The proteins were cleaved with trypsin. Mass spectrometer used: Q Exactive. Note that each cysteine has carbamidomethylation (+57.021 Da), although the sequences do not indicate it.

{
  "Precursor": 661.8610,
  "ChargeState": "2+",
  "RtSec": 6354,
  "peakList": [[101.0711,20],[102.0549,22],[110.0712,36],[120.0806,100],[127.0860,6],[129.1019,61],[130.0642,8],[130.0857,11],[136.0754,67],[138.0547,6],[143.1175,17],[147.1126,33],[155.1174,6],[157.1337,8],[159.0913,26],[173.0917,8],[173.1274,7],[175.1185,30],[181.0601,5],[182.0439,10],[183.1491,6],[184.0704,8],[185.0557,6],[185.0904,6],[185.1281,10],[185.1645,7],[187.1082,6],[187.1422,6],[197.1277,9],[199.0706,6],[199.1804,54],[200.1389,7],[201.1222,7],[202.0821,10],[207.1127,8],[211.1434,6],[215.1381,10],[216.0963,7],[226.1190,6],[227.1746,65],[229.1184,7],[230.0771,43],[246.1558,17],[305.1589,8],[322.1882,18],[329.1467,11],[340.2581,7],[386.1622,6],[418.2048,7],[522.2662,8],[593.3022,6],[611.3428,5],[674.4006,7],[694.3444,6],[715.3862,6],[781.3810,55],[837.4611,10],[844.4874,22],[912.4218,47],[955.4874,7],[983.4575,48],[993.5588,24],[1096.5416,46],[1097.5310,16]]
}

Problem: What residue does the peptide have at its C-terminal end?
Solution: R = arginine.

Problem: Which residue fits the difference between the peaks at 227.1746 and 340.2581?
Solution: The distance between the peaks is 113.0835, which fits the residue mass of leucine or isoleucine (L/I), 113.0841.

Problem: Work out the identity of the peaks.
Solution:
175.1185	y(1)
322.1882	y(2)
522.2662	y(4)
593.3022	y(5)
694.3444	y(6)
781.3810	y(7)
912.4218	y(8)
983.4575	y(9)
1096.5416	y(10)
227.1746	b(2)
340.2581	b(3)
305.1589	y(2)-17
199.1804	a(2)
157.1337	int LA-28
173.0917	int TA
185.1281	int LA
102.0549	imm(E)
120.0806	imm(F)

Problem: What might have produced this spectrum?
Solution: LLLAMSTAAEFR, near certain

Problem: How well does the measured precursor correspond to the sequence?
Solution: The theoretical m/z is 661.8605, which gives an error of +0.8 ppm.

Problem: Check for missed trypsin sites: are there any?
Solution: No, none.

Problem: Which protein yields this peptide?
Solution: PURA (MEDL_16308, A0A8S3R1H8), residues 93 to 104 (shared; other genes: 1).

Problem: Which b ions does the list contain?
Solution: b2 and b3.